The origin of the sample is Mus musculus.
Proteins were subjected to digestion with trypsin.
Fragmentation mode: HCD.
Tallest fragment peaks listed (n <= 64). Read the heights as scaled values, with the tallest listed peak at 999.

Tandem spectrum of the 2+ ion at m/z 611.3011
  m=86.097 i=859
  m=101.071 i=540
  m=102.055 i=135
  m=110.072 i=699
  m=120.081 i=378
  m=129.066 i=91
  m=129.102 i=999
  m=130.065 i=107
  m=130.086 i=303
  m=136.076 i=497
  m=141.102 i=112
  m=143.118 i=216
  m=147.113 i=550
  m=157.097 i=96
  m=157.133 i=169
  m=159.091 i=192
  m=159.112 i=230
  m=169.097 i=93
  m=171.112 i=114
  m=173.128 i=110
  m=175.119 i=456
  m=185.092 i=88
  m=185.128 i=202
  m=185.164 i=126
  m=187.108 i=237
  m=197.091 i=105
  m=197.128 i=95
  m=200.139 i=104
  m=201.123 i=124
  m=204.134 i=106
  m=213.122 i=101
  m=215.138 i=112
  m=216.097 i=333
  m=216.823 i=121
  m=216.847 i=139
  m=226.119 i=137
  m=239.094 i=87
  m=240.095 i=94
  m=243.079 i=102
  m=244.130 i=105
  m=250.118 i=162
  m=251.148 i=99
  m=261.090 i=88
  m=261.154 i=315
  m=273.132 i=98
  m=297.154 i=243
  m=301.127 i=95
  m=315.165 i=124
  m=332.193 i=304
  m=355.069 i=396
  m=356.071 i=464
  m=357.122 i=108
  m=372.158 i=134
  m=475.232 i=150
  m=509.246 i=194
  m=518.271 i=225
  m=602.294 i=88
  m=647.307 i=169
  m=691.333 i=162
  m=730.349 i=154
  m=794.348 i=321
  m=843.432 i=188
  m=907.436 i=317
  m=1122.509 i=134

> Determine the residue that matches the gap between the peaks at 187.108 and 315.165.
The peaks are 128.057 apart, matching glutamine (Q) with residue mass 128.059.

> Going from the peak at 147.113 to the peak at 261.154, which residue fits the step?
Difference 114.041, in line with asparagine (N) (residue mass 114.043).

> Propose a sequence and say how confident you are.
* VSQLM(ox)EWANK | confident

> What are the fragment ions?
imm. L/I 86.097; imm. Q 101.071; imm. E 102.055; y1-H2O 129.102; y1-NH3 130.086; y1 147.113; imm. W 159.091; a2 159.112; b2-H2O 169.097; b2 187.108; y2-NH3 244.130; y2 261.154; b3-H2O 297.154; b3 315.165; y3 332.193; y8-H2O^2+ 509.246; y4 518.271; precursor-H2O^2+ 602.294; y5 647.307; y6-CH4SO 730.349; y6 794.348; y7-CH4SO 843.432; y7 907.436; y9 1122.509

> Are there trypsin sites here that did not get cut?
The peptide contains none.